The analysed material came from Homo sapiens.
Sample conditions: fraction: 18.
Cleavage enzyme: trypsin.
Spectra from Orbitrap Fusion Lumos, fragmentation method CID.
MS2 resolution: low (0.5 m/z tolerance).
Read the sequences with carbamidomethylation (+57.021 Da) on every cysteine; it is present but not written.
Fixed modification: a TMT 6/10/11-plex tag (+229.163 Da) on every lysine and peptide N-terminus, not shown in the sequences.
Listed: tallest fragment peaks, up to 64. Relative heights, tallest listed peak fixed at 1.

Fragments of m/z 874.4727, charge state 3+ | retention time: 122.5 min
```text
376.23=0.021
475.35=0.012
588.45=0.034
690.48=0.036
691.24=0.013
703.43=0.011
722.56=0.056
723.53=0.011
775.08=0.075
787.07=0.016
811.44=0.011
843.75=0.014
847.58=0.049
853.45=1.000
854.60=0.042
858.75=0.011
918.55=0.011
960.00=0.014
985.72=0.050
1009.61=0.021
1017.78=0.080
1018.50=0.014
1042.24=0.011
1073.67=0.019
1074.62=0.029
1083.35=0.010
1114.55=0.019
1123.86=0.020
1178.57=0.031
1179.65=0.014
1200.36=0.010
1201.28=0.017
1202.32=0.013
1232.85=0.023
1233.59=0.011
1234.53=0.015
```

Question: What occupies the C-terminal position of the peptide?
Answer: Lysine (K).

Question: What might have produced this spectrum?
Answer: NLQLLM[+15.9949]DRVDEMSQDIVK, secure, 99%

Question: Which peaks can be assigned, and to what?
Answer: 376.23 = y1; 588.45 = y3; 775.08 = y11++; 1017.78 = b15++; 1123.86 = b17++; 1178.57 = y8; 1179.65 = y8 isotope

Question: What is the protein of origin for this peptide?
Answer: Eukaryotic translation initiation factor 3 subunit H (EIF3H, O15372), residues 242 to 259.